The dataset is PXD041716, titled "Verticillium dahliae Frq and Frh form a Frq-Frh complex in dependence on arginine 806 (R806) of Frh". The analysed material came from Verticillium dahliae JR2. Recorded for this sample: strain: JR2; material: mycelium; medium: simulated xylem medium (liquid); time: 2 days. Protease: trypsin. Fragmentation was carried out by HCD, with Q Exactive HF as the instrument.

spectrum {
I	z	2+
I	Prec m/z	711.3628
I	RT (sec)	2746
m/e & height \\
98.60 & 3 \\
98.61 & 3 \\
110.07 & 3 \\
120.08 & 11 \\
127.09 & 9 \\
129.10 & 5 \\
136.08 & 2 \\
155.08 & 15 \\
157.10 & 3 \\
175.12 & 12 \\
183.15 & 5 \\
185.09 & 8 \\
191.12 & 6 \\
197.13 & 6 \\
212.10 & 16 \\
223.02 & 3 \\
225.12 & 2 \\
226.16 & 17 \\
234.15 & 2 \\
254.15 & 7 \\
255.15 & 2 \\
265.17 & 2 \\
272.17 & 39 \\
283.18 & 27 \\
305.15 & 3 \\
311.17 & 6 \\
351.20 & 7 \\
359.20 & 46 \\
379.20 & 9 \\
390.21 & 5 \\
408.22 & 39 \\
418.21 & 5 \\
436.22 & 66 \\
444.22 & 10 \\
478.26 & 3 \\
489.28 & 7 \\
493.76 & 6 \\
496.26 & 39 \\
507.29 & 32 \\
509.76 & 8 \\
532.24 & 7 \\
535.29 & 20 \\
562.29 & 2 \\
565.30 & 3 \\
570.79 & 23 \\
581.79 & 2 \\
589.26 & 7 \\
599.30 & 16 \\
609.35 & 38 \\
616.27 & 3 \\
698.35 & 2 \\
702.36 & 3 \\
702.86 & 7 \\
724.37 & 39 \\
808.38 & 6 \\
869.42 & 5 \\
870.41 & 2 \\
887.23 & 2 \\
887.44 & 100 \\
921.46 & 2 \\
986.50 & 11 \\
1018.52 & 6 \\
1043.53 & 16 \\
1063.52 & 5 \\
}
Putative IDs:
1) [Gln->pyro-Glu]-QIGPGVYDIHSPR [0.99]
Calculated mass: 1420.7099 Da
Error: +0.8 ppm
Matched intensity: 83%
Bond coverage: 11 of 12
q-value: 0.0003
Species: Verticillium dahliae
Precursor neutral mass: 1420.711 Da
Order not shown by the fragments: Q1-I2
What each peak is: y1 175.12 | y2 272.17 | y3 359.20 | y4 496.26 | y5 609.35 | y6 724.37 | y7 887.44 | y7^2 444.22 | y8 986.50 | y8^2 493.76 | y9 1043.53 | y10^2 570.79 | y11^2 599.30 | b2 225.12 | b4 379.20 | b5 436.22 | b6 535.29 | b7 698.35 | b10 1063.52 | y2-NH3 255.15 | y7-H2O 869.42 | y7-NH3 870.41 | b5-H2O 418.21 | a2 197.13 | a3 254.15 | a4 351.20 | a5 408.22 | a6 507.29 | precursor-H2O^2 702.36 | int(GP-CO) 127.09 | int(GV-CO) 129.10 | int(GP) 155.08 | int(GV) 157.10 | int(SP) 185.09 | int(GPG) 212.10 | int(GPGV) 311.17 | int(PGVYD) 532.24 | imm H 110.07 | imm Y 136.08